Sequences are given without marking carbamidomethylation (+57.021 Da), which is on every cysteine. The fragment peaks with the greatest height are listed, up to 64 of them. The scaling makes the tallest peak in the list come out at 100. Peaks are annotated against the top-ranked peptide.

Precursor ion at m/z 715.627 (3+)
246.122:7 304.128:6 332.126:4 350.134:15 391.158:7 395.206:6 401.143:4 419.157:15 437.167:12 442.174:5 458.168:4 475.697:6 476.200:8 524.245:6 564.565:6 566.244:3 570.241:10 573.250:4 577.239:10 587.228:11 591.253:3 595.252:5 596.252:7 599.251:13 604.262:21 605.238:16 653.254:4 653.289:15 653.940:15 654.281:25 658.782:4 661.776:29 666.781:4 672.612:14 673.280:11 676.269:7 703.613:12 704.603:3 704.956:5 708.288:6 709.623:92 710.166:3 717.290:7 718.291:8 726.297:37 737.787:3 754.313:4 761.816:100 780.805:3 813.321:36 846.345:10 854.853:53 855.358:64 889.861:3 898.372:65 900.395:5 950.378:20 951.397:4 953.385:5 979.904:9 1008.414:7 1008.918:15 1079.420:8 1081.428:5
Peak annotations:
y3 395.21
y4 524.25
y5 653.29
y6 813.32
y7 950.38
y7++ 475.70
y8 1079.42
y9++ 604.26
y10++ 661.78
y11++ 726.30
y12++ 761.82
y13++ 854.85
y14++ 898.37
y14+++ 599.25
y15++ 979.90
y16++ 1008.41
y16+++ 672.61
b3 350.13
b4 437.17
b11++ 666.78
y9-H2O++ 595.25
y11-H2O++ 717.29
y13-NH3++ 846.35
y14-NH3++ 889.86
b3-H2O 332.13
b4-H2O 419.16
b5-H2O 605.24
b6-H2O 676.27
b12-H2O++ 737.79
precursor-H2O+++ 709.62
y13++ 13C 855.36
y16++ 13C 1008.92
Proposed sequence: EGYSWAEDKEHCEEYGR
Certainty: 99%
Competing matches: none
Modifications: only the fixed ones
Formula: C91H125N25O34S
Backbone bonds with an ion: 14 of 16
Measured neutral mass: 2143.859 Da
Stretches of unproven order: Y15-R17

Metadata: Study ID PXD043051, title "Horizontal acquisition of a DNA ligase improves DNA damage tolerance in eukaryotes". The sample material stems from Adineta vaga. Conditions of this sample: material: whole animal soluble protein extract. Protein digestion was performed with trypsin. The instrument was timsTOF Pro.